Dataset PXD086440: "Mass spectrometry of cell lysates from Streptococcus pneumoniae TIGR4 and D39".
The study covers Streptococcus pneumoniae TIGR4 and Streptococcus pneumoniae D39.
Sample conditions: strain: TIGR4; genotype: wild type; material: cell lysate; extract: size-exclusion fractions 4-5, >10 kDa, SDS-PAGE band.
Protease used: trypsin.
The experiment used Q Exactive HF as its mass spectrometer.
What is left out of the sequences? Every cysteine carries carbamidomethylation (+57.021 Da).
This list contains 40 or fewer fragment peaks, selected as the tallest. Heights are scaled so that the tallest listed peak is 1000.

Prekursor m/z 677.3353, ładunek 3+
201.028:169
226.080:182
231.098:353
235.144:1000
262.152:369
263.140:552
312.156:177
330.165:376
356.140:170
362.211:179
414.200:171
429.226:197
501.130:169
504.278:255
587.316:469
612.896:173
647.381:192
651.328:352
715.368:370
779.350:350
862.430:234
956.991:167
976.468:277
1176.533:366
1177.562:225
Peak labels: 262.152 [y2 +SR], 504.278 [y4 +LE], 263.140 [b2 +VY], 362.211 [b3 +V], 587.316 [y5-CH4SO], 235.144 [a2], 312.156 [VTE-H2O internal], 330.165 [VTE internal], 414.200 [VAEN internal]
What it could be:
1) VYVTEVVAENFQM[Oxidation]LESR	very likely
Formula: C89H140N22O30S | Theoretical neutral mass: 2028.9826 Da | Error: +0.7 ppm | Intensity explained: 47% | Cleavages seen: 4 of 16 | Protein: Single-stranded DNA-binding protein (ssb, P66854) | Taxon: Streptococcus pneumoniae | Neutral mass: 2028.984 Da | Residues whose order the peaks leave open: V1-Y2, T4-M13, L14-E15, S16-R17